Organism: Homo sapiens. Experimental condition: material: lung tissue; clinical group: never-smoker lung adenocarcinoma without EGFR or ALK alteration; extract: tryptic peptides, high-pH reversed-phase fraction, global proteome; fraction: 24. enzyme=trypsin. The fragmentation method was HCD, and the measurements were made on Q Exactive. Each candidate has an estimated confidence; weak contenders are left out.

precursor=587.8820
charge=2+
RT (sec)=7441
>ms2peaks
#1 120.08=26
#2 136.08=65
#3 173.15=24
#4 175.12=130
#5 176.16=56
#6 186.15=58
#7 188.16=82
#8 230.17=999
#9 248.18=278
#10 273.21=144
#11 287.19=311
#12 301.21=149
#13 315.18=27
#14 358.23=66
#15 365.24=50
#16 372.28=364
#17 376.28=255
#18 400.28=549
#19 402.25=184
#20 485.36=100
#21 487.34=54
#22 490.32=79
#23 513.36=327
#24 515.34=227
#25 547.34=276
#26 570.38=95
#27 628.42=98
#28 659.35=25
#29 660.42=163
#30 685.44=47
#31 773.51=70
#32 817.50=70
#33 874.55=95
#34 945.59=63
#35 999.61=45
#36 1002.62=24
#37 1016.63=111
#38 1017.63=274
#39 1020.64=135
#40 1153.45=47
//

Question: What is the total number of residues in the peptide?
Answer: 7 amino acid residues.

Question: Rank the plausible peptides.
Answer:
1) [TMT6plex]-ATLLGNK[TMT6plex] (prob. 0.99)

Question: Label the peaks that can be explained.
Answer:
ion	m/z
tag ion	230.17
a1	273.21
b1	301.21
y1	376.28
b2	402.25
a3	487.34
y2	490.32
b3	515.34
y3	547.34
b4	628.42
y4	660.42
b5	685.44
y5	773.51
y6	874.55